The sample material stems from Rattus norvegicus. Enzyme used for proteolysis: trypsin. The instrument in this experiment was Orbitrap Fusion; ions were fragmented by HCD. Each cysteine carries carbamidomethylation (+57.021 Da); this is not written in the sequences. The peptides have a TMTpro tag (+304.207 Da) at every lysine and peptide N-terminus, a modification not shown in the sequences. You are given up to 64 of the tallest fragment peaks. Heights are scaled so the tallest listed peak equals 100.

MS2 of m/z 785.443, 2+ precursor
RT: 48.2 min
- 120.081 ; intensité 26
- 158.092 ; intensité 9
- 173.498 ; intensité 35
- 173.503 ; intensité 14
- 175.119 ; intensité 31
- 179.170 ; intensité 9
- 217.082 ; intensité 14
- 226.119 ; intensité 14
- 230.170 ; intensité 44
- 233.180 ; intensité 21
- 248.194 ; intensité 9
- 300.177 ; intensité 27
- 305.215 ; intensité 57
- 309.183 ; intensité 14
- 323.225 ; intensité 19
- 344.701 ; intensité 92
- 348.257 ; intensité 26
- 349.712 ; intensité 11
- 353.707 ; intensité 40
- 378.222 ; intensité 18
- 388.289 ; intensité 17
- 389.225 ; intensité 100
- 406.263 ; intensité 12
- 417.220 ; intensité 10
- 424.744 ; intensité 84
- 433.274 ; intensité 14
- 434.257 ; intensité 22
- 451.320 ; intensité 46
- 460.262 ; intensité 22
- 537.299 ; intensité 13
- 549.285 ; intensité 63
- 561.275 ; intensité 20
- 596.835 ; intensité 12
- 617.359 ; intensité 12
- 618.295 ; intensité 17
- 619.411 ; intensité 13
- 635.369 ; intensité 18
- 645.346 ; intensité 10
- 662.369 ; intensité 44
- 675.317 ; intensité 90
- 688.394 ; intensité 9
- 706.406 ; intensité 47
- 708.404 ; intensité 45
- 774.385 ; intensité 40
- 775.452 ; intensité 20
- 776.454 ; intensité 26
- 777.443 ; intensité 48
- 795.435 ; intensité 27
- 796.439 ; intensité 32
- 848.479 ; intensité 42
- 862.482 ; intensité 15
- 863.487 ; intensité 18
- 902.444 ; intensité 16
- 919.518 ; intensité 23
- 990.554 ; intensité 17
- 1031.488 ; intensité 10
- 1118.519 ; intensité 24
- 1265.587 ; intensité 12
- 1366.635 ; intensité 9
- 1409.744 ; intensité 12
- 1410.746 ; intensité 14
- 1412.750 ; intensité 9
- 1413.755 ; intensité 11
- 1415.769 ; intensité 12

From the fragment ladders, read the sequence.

Precursor record: m/z 785.443 | charge 2+ | neutral mass 1568.871 Da.

The y-ion series, read from the C-terminus, with a start of 19.018 (water plus a proton):
y1 451.320: +432.302 = K(+304.21)
y3 708.404: +257.084 = a gap, perhaps C(+57.02) + P, or E + Q
y4 795.435: +87.031 = S
Gap between the last y ion and the whole peptide (MH+): 774.44 = a stretch of undetermined residues

b series, N-terminal end first, starting from the mass of a proton (1.007):
b1 434.257: +433.250 = E with the terminal +304.21
b2 549.285: +115.028 = D
b3 662.369: +113.084 = L/I
b4 775.452: +113.083 = L/I
b5 862.482: +87.030 = S
Going from the last b ion to the whole peptide (MH+ minus water): 689.39 = a stretch of undetermined residues

Result: EDLLS[257.084 Da]K, incomplete where a mass is shown. I and L are not distinguished.

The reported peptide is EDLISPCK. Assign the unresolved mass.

257.084 = PC[Carbamidomethyl] (calculated 257.083)
Peptide mass: 1568.873 Da (calculated).

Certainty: confident, 98%
Ions assigned: 305.215 cleaved tag; 406.263 a1; 434.257 b1; 451.320 y1; 549.285 b2; 662.369 b3; 708.404 y3; 775.452 b4; 795.435 y4; 862.482 b5